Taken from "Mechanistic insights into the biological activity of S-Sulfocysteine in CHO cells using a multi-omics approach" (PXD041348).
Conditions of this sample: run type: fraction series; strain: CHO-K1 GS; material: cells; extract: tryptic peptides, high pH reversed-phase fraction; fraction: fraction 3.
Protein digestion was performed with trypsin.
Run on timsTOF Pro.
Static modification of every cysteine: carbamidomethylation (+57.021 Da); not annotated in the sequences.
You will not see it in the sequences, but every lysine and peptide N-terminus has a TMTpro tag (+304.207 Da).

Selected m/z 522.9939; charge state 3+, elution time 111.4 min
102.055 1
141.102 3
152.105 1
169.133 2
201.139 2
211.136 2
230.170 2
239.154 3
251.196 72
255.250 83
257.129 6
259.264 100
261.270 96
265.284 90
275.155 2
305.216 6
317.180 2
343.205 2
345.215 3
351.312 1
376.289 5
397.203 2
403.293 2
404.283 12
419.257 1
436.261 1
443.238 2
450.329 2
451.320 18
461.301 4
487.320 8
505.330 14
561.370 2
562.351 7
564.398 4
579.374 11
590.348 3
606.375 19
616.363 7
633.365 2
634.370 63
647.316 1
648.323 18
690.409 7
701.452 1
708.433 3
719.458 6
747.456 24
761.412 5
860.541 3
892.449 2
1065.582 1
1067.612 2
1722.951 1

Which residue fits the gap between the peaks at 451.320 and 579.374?
Taking the difference yields 128.054, in agreement with glutamine (Q), residue mass 128.059.

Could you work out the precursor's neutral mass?
Subtract 1.00728 from the m/z and multiply the result by 3: 1565.960 Da.

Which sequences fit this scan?
VTELLQQK
Estimated confidence: very strong

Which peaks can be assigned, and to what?
451.320 -> y1 | 579.374 -> y2 | 404.283 -> b1 | 505.330 -> b2 | 634.370 -> b3 | 747.456 -> b4 | 860.541 -> b5 | 561.370 -> y2-H2O | 562.351 -> y2-NH3 | 690.409 -> y3-NH3 | 487.320 -> b2-H2O | 616.363 -> b3-H2O | 376.289 -> a1 | 606.375 -> a3 | 719.458 -> a4 | 102.055 -> E immonium | 305.216 -> intact tag

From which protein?
CDK5 regulatory subunit-associated protein 3 (H671_7g18764, A0A061HW44), residues 439 to 446 (not unique: other genes encoding it, 1).